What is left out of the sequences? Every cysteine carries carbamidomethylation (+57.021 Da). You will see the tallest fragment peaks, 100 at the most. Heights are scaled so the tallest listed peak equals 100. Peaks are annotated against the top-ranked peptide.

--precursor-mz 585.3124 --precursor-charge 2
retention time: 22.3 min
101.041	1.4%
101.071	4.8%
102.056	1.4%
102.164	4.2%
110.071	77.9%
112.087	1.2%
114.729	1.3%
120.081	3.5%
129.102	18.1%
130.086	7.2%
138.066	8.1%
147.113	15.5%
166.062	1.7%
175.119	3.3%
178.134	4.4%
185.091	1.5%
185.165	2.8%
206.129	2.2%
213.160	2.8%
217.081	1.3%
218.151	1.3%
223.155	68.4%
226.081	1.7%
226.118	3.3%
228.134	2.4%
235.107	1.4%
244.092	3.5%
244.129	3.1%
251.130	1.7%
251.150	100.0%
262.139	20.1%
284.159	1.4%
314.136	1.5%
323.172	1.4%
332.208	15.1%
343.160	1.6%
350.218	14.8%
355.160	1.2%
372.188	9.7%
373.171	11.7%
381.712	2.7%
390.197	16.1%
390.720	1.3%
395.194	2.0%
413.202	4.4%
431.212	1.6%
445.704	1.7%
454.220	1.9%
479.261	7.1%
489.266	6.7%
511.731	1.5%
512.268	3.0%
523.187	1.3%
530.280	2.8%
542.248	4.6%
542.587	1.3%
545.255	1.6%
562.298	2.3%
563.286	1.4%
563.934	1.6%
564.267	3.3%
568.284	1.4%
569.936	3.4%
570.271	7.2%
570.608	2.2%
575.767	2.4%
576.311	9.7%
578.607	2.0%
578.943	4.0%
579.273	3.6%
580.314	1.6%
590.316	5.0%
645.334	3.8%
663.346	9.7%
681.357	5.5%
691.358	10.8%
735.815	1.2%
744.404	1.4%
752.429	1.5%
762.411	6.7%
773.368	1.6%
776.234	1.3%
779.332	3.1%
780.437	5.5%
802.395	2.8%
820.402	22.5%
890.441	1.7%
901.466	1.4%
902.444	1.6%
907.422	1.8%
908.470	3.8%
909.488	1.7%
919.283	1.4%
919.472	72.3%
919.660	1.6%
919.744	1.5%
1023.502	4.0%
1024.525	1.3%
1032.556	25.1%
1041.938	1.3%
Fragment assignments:
y1 +K 147.113
y2 +D 262.139
y3 +Q 390.197
y4 +V 489.266
y5 +T 590.316
y6 +T 691.358
y7 +E 820.402
y8 +V 919.472
y9 +L 1032.556
b2 +HL 251.150
b3 +V 350.218
b4 +E 479.261
b5 +T 580.314
b6 +T 681.357
b7^2 +V 390.720
b9 +QD 1023.502
y1-18 129.102
y1-17 130.086
y2-18 244.129
y3-18 372.188
y3-17 373.171
y7-18 802.395
y8-18 901.466
y8-17 902.444
b3-18 332.208
b5-18 562.298
b6-18 663.346
b7-18 762.411
b7-18^2 381.712
a2 223.155
precursor-18^2 576.311
internal LV-28 185.165
internal LV 213.160
internal VQ 228.134
internal QD 244.092
internal VQD 343.160
internal VETT 431.212
imm. Q 101.071
imm. E 102.056
imm. H 110.071
Plausible peptides:
1) HLVETTVQDK (confidence 99%)
Chemical formula: C50H84N14O18
Monoisotopic mass: 1168.6088 Da
Precursor mass error: +1.2 ppm
Cleavages seen: 9 of 9
Species: Marchantia polymorpha
Neutral mass: 1168.610 Da
Order not fixed by the main ion series: none

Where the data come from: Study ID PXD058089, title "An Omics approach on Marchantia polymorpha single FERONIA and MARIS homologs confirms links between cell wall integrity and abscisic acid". The material is from Marchantia polymorpha. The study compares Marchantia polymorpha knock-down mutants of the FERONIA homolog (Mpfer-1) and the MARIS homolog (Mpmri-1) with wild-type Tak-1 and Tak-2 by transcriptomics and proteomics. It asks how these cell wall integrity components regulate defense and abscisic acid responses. Sample details: run type: fraction series; material: thallus with rhizoids; pooled conditions: Tak-1, Tak-2, Mpfer-1, Mpmri-1; extract: strong cation exchange fractionation; fraction: SCX fraction 7. Protein digestion was performed with trypsin. MS2 spectra: HCD, acquired on Q Exactive Plus.